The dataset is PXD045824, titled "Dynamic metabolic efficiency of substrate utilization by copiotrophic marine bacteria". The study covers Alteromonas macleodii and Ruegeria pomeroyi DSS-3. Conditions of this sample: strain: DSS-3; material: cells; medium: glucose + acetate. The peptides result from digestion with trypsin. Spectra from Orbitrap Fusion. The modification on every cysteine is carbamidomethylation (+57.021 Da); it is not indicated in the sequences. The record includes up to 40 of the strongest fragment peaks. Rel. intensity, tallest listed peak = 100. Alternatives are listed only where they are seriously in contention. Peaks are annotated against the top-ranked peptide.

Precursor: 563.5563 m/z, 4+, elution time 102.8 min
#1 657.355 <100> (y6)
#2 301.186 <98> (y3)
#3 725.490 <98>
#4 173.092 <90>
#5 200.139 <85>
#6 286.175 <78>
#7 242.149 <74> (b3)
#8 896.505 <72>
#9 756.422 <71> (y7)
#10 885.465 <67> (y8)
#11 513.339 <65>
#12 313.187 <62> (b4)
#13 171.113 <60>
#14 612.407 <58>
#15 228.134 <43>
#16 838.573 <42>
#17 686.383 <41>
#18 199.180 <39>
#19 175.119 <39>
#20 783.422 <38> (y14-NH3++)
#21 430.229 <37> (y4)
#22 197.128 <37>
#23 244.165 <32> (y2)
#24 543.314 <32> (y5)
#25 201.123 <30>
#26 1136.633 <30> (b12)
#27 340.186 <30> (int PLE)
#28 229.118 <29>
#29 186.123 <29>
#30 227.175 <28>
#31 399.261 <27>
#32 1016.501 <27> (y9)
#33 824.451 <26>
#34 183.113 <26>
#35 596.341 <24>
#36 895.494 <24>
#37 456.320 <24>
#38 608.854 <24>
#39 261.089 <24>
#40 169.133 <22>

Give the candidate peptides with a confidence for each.
AAVAVEAGKPLEVMEVNLEGPK, probability 99%
Likely co-fragmented peptide: TALILVGPVLK [z=2] - 173.092 b2, 286.175 b3, 399.261 b4, 456.320 y4, 513.339 y5, 612.407 y6, 725.490 y7, 838.573 y8